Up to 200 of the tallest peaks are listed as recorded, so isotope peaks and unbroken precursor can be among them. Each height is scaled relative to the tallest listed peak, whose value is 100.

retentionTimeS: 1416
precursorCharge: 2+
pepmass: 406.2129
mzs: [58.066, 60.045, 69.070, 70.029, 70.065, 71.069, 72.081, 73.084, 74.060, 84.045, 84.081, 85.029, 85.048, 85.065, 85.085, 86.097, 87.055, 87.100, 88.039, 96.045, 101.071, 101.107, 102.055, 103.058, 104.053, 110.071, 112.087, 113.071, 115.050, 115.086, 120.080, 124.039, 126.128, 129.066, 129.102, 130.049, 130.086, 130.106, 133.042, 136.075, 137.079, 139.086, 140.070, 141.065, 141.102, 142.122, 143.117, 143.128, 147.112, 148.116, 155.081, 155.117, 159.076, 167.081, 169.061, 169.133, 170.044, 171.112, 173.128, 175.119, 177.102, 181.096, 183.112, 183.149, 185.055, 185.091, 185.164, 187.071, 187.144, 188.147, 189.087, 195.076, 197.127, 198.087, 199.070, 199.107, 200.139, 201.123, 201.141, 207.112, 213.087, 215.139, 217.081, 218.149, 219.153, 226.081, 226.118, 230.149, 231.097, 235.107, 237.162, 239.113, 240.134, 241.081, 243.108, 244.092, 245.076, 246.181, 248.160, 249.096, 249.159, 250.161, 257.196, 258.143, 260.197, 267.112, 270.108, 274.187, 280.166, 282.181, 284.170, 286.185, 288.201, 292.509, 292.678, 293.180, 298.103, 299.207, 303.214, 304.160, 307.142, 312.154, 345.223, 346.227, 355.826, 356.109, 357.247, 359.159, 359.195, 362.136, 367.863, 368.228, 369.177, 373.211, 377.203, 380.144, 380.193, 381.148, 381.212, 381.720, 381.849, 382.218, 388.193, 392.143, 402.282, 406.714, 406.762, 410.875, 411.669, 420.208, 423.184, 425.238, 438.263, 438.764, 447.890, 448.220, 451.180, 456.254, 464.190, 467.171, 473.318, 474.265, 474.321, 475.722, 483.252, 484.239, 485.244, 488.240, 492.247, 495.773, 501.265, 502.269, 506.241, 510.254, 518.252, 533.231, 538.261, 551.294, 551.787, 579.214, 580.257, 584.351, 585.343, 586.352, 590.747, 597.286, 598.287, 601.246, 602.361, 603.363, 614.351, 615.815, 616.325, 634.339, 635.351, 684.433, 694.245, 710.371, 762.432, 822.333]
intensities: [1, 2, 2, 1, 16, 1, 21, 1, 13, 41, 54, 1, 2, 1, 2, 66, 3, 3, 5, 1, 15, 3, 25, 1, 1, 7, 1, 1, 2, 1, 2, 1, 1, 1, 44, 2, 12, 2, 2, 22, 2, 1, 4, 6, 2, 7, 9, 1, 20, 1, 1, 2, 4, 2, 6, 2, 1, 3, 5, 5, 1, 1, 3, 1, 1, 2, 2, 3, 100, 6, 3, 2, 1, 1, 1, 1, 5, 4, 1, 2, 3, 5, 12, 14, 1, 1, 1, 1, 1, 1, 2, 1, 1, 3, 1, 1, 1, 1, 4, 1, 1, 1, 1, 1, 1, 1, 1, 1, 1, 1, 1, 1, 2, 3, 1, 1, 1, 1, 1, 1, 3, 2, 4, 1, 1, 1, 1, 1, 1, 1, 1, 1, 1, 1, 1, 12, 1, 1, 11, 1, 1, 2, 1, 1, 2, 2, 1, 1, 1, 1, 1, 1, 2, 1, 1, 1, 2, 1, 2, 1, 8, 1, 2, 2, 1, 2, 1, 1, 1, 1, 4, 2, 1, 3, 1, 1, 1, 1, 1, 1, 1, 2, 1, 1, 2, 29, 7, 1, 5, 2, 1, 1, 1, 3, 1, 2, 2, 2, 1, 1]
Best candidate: TISEYAK (prob. 99%)
Chemical formula: C36H58N8O13
Monoisotopic mass: 810.4123 Da
Intensity explained: 64%
Bonds covered: 6 of 6
Organism: Mytilus edulis
Neutral mass: 810.411 Da
Peak annotations: immonium S = 60.045; a1 = 74.060; immonium E-H2O = 84.045; immonium K-NH3 = 84.081; immonium E-H2O+i = 85.048; immonium L/I = 86.097; immonium L/I+i = 87.100; immonium K = 101.107; immonium E = 102.055; immonium E+i = 103.058; y1-H2O = 129.102; y1-NH3 = 130.086; y1-H2O+i = 130.106; immonium Y = 136.075; immonium Y+i = 137.079; y1 = 147.112; y1+i = 148.116; a2 = 187.144; a2+i = 188.147; int SE-CO = 189.087; b2-H2O = 197.127; int SE-H2O = 199.070; y2-H2O = 200.139; y2-NH3 = 201.123; y2-H2O+i = 201.141; int YA-CO = 207.112; b2 = 215.139; int SE = 217.081; y2 = 218.149; y2+i = 219.153; int YA = 235.107; int SEY-H2O = 362.136; int SEY = 380.144; int SEY+i = 381.148; y3 = 381.212; y3+i = 382.218; int SEYA = 451.180; y4-H2O = 492.247; y4 = 510.254; y5-NH3 = 580.257; y5 = 597.286; y5+i = 598.287; y6 = 710.371

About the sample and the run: The sample was obtained from Mytilus edulis. Recorded for this sample: material: digestive gland mitochondria; extract: phosphoprotein enrichment; treatment: hypoxia-reoxygenation (10 min anoxia, 15 min reoxygenation). Protease for the digest: trypsin. The instrument was Q Exactive.